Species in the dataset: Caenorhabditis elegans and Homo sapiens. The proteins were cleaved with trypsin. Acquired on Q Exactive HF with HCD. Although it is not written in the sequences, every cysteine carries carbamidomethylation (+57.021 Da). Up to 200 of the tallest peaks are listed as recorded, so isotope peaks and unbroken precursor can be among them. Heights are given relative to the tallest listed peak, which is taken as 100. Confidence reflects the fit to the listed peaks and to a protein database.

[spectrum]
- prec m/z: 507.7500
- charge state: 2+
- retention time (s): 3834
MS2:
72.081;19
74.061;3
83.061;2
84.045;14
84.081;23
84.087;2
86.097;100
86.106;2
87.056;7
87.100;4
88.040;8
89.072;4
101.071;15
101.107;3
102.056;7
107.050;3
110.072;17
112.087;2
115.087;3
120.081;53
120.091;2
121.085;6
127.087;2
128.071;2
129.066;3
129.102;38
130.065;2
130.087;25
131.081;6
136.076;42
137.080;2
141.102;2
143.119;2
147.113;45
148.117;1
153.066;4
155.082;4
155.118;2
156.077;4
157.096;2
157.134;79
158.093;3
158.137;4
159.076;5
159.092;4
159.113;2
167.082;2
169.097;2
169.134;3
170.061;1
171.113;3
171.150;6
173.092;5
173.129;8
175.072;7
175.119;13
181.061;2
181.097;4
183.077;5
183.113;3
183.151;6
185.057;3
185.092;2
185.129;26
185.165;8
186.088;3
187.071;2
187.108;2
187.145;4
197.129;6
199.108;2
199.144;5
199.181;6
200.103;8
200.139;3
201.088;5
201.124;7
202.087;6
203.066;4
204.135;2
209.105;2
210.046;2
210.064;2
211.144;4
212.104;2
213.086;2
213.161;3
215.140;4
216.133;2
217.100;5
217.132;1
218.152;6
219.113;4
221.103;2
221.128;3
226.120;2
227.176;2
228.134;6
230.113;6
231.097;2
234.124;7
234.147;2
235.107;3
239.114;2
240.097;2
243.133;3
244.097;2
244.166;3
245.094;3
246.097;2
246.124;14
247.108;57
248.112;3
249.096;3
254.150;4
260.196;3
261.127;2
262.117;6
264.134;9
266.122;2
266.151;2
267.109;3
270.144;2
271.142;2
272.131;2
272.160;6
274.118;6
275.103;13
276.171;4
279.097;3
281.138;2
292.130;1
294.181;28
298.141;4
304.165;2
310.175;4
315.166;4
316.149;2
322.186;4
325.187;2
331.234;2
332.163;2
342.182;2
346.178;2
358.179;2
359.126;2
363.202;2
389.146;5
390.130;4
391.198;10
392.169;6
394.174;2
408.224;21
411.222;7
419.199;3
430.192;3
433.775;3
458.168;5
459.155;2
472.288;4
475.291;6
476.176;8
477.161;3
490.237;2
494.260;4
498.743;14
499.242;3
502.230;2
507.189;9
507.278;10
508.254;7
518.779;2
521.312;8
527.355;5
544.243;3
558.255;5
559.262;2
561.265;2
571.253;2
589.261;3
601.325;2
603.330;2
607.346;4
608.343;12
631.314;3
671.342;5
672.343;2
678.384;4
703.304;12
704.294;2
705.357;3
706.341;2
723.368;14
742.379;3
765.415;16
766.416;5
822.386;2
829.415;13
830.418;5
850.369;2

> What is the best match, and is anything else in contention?
QYDSINFK
ID confidence: 0.99

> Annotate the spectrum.
86.097,imm(L/I)
120.081,imm(F)
147.113,y1
136.076,imm(Y)
129.102,y1-H2O
294.181,y2
130.087,y1-NH3
84.081,imm(K-NH3)
408.224,y3
101.071,a1
723.368,y6
84.045,imm(Q-NH3)
498.743,prec-H2O^2+
275.103,b2-NH3
703.304,b6-H2O
608.343,y5
391.198,y3-NH3
264.134,a2
88.040,imm(D)
173.129,SI-CO internal
476.176,b4-H2O
521.312,y4
87.056,imm(N)
234.124,NF-CO internal
175.072,DS-CO internal
201.124,SI internal
228.134,IN internal
121.085,imm(F) isotope
262.117,NF internal
274.118,b2-H2O
389.146,b3-H2O
315.166,SIN internal
298.141,DSI-H2O internal
87.100,imm(L/I) isotope
203.066,DS internal
276.171,y2-H2O
390.130,b3-NH3
499.242,prec-H2O^2+ isotope
589.261,b5-H2O
183.113,SI-H2O internal
430.192,DSIN internal
705.357,y6-H2O
477.161,b4-NH3
101.107,imm(K)
200.139,IN-CO internal
185.057,DS-H2O internal
279.097,YD internal
137.080,imm(Y) isotope
316.149,DSI internal
706.341,y6-NH3
704.294,b6-NH3
850.369,b7-H2O
148.117,y1 isotope
292.130,b2

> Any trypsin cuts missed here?
The peptide contains none.

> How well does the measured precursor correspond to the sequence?
Theoretical m/z = 507.7482, thus error = +3.6 ppm.

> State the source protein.
GOLD domain-containing protein (tmed-3, O44738, Caenorhabditis elegans), residues 75 to 82.